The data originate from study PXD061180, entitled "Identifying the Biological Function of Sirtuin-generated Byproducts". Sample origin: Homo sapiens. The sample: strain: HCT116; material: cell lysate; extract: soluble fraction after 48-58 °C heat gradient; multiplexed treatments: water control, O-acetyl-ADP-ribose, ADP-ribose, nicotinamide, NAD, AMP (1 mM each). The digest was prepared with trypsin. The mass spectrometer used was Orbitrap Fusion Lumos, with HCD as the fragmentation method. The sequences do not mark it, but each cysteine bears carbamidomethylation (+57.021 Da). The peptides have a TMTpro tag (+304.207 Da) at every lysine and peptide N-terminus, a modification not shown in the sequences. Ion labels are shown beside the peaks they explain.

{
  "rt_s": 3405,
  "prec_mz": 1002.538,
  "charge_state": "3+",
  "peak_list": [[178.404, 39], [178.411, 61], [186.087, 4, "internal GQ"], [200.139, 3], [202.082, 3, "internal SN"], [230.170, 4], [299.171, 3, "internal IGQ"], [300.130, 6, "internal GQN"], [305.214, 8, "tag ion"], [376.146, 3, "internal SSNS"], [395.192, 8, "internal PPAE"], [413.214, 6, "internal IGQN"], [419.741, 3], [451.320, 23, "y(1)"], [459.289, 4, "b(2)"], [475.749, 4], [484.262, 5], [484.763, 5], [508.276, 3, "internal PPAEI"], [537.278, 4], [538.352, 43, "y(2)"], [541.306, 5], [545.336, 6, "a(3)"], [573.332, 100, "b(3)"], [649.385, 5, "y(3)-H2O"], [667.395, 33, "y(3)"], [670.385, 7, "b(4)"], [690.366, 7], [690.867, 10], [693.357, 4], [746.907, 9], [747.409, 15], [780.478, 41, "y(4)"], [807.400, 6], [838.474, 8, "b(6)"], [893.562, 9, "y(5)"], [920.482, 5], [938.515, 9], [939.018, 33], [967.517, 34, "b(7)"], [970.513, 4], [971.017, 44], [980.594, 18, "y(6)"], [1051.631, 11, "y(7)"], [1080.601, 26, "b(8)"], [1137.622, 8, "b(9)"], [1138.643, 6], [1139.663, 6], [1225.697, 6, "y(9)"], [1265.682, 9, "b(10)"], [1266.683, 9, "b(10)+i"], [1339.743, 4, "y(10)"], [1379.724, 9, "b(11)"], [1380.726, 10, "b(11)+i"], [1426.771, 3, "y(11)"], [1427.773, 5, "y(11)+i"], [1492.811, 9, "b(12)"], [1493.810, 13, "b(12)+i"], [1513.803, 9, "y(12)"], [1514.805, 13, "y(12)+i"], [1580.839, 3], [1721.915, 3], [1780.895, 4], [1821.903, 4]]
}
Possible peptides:
  PGNPPAEIGQNISSNSSASILESK: high
Mods: only the fixed ones
Intensity explained: 63%
Bonds covered: 20 of 23
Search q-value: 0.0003
Protein: Bifunctional glutamate/proline--tRNA ligase (EPRS1, P07814)
Protein positions: 801-824
Taxon: Homo sapiens